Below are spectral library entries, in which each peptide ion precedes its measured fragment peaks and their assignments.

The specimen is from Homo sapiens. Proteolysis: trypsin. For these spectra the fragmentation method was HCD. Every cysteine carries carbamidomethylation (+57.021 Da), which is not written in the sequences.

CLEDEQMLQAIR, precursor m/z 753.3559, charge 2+
110.072 8
116.017 6
116.071 6
120.081 8
129.103 8
136.076 15
143.119 9
147.113 6
158.093 9 y1-NH3
175.120 100 y1
185.093 7
227.066 6 int. ED-H2O
229.102 24
240.098 6
245.078 19 int. ED
255.081 18
257.097 6
288.204 26 y2
359.242 66 y3
367.161 7
402.137 20
469.288 7 y4-H2O
470.275 8 y4-NH3
484.169 6
487.301 61 y4
488.312 7
495.154 6
600.385 35 y5
611.426 18
722.816 6
723.324 6
731.426 19 y6
732.420 7
743.351 20
743.836 23
764.468 6
859.488 9 y7
1153.796 6
1301.600 17
1450.613 6
How sure: fairly high, 90%